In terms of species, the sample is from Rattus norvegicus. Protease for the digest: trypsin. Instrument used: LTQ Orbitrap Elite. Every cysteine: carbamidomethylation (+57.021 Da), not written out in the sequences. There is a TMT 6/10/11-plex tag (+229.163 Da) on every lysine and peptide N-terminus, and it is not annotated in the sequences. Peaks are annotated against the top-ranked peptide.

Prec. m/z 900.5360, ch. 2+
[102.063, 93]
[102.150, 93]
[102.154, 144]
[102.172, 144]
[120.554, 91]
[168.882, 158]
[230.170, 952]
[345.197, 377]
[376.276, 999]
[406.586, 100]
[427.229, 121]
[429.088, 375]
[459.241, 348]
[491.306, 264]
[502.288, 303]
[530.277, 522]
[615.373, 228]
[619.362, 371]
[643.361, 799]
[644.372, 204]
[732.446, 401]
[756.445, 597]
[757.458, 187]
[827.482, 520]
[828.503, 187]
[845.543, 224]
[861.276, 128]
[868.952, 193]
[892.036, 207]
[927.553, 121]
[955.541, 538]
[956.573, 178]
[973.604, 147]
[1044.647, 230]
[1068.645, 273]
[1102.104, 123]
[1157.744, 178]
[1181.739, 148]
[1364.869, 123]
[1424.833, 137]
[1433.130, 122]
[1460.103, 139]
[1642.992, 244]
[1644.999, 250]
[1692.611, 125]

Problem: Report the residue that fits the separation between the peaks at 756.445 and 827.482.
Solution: Between the peaks lies a gap of 71.037, matching alanine (A), for which the residue mass is 71.037.

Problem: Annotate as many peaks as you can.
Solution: 376.276 y1, 230.170 tag ion, 643.361 b4, 756.445 b5, 955.541 b7, 530.277 b3, 827.482 b6, 732.446 y4, 345.197 b1, 619.362 y3, 459.241 b2, 502.288 a3, 491.306 y2, 828.503 y5-NH3, 927.553 a7

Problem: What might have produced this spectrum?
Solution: DNALLAQLIQDK [0.99]